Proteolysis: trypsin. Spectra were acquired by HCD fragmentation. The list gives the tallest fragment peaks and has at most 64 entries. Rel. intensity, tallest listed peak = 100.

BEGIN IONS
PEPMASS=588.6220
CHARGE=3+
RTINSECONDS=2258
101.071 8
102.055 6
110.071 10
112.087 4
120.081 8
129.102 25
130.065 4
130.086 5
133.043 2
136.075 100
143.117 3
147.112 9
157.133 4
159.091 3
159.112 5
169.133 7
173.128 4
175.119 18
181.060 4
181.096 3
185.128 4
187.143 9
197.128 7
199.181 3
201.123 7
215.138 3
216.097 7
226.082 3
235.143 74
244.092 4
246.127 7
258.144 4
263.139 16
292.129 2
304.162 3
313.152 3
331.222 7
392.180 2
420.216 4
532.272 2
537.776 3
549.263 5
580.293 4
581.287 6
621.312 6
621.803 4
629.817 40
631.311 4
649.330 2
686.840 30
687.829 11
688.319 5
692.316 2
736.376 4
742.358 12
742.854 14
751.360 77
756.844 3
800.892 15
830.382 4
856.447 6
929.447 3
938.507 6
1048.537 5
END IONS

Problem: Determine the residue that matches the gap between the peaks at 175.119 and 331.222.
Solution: Gap: 156.103 | Match: arginine (R) | Residue mass: 156.101

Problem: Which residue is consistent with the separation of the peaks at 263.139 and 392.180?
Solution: The observed gap, 129.041, agrees with the residue mass of glutamate (E), 129.043.

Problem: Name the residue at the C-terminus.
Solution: R, that is, arginine.

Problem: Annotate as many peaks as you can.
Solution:
  136.08 immonium Y
  751.36 y12++
  235.14 a2
  629.82 y10++
  686.84 y11++
  175.12 y1
  263.14 b2
  800.89 y13++
  742.85 y12-NH3++
  742.36 y12-H2O++
  101.07 immonium Q
  216.10 internal-SQ
  331.22 y2
  102.06 immonium E
  581.29 y9++
  112.09 immonium R-NH3
  244.09 internal-EN
  226.08 internal-EN-H2O
  537.78 y8++
  313.15 internal-PSQ
  133.04 immonium C(cam)
  392.18 b3

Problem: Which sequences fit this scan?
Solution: YVENPSQVLNC[Carbamidomethyl]ERR
Confidence: very strong, 99%